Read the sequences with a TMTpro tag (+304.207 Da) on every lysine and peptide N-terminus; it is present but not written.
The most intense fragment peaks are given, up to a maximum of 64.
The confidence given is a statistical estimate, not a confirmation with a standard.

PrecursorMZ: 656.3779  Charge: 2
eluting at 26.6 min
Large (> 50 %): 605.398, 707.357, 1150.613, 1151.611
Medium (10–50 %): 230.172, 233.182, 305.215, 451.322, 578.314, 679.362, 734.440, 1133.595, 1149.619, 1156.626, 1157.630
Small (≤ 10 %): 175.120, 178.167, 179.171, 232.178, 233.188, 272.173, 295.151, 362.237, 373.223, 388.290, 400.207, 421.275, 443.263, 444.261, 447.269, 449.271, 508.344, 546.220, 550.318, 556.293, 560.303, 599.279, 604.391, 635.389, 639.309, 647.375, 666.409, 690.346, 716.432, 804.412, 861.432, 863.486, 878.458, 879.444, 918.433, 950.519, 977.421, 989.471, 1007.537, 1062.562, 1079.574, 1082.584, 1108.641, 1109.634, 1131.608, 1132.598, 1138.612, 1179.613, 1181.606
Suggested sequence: GSEEPGK, probability 99%
Modifications: only the fixed ones; Calculated monoisotopic mass: 1310.7327 Da; Precursor error: +6.5 ppm; Bonds covered: 6 of 6; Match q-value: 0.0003; Source protein: Arf-GAP with GTPase, ANK repeat and PH domain-containing protein 2 (Agap2, Q3UHD9); Residues: 57-63; Organism: Mus musculus; Observed mass: 1310.741 Da
Annotation: whole tag (305.215) | b1+ (362.237) | a2+ (421.275) | b2+ (449.271) | y1+ (451.322) | y2+ (508.344) | a3+ (550.318) | b3-H2O+ (560.303) | b3+ (578.314) | y3+ (605.398) | precursor-H2O++ (647.375) | a4+ (679.362) | b4+ (707.357) | y4-H2O+ (716.432) | y4+ (734.440) | b5+ (804.412) | b6+ (861.432) | y5+ (863.486) | y6+ (950.519)

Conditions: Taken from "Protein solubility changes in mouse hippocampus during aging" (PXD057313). Species of origin: Mus musculus. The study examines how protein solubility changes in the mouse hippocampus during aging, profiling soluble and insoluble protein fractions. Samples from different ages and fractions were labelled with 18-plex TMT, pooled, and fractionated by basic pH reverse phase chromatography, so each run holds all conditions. Sample details: run type: fraction series; material: hippocampus; fraction: 27. Digestion was done with trypsin. How were the spectra acquired? On Orbitrap Exploris 480, using HCD.